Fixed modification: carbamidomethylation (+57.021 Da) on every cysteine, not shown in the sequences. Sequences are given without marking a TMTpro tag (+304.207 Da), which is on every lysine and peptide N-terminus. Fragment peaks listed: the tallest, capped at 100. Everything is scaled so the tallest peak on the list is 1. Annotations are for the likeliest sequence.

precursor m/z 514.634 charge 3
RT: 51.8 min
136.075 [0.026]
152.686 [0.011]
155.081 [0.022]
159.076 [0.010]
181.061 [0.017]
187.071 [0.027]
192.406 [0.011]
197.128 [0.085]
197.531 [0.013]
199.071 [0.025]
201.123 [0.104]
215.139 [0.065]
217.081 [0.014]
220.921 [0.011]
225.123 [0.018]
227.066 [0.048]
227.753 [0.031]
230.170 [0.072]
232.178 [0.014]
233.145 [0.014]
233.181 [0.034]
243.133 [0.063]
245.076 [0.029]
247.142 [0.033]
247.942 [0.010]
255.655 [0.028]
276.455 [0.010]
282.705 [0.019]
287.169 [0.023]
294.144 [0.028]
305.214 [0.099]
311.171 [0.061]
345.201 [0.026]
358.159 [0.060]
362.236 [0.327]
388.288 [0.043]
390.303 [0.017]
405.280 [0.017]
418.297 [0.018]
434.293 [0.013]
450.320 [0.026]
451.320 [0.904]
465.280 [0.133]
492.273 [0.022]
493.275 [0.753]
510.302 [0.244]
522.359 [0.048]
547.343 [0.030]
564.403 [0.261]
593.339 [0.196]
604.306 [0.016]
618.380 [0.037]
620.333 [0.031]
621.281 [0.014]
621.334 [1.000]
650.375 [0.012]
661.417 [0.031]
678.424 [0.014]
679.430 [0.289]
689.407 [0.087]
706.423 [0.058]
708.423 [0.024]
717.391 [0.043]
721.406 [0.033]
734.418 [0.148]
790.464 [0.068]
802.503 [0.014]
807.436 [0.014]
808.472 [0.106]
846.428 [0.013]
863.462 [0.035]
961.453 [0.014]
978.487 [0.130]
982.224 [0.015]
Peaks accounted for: 451.320 (y1) | 564.403 (y2) | 282.705 (y2++) | 679.430 (y3) | 808.472 (y4) | 362.236 (b1) | 493.275 (b2) | 621.334 (b3) | 734.418 (b4) | 863.462 (b5) | 978.487 (b6) | 434.293 (y1-NH3) | 661.417 (y3-H2O) | 790.464 (y4-H2O) | 604.306 (b3-NH3) | 717.391 (b4-NH3) | 846.428 (b5-NH3) | 961.453 (b6-NH3) | 465.280 (a2) | 593.339 (a3) | 706.423 (a4) | 215.139 (int(LE-CO)) | 217.081 (int(ED-CO)) | 225.123 (int(LE-H2O)) | 227.066 (int(ED-H2O)) | 243.133 (int(LE)) | 245.076 (int(ED)) | 358.159 (int(LED)) | 305.214 (tag ion)
Matches:
1. GMQLEDLK, firm
Formula: C55[13C]14H118N12[15N]4O20S
Monoisotopic mass: 1540.8780 Da
Intensity explained: 77%
Bonds covered: 7 of 7
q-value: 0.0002
Source protein: NF-kappa-B essential modulator (IKBKG, Q9Y6K9)
Taxon: Homo sapiens
Precursor neutral mass: 1540.880 Da
Stretches of unproven order: none

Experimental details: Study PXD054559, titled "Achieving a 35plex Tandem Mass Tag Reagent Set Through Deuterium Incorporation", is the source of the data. The sample comes from Homo sapiens. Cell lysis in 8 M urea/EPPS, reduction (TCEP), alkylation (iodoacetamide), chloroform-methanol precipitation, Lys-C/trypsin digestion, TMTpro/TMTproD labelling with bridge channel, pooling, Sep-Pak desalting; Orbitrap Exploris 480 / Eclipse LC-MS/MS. Sample details: material: cells. Enzymatic digestion was performed using trypsin. The technique used to fragment the peptides was HCD.